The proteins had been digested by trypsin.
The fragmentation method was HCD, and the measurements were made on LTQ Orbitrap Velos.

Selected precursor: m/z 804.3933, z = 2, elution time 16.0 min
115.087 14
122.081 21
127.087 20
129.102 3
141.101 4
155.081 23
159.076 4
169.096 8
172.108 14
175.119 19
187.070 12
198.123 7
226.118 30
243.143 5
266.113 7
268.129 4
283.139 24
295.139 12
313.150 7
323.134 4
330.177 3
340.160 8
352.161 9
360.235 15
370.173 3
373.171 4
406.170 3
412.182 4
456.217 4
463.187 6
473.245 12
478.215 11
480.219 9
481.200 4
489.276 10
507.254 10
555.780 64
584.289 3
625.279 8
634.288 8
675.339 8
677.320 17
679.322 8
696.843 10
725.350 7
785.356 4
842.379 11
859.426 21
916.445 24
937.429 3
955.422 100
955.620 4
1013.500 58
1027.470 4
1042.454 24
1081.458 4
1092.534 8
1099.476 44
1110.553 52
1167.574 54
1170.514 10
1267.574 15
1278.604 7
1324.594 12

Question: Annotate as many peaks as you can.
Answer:
175.119 → y1 +R
360.235 → y3 +GK
489.276 → y4 +E
675.339 → y6 +GE
859.426 → y8 +PS
916.445 → y9 +G
1013.500 → y10 +P
507.254 → y10++
1110.553 → y11 +P
555.780 → y11++
1167.574 → y12 +G
584.289 → y12++
696.843 → y14++ +PQ
725.350 → y15++ +G
159.076 → b2 +SA
313.150 → b4 +GP
1092.534 → y11-H2O
1278.604 → y13-NH3
295.139 → b4-H2O
480.219 → b6-H2O
481.200 → b6-NH3
127.087 → GP-CO internal
155.081 → GP internal
187.070 → GE internal
198.123 → PQ-CO internal
226.118 → PQ internal
283.139 → GPQ internal
340.160 → GPQG internal

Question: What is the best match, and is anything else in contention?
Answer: SAGPQGPPGPSGEEGKR [almost certain]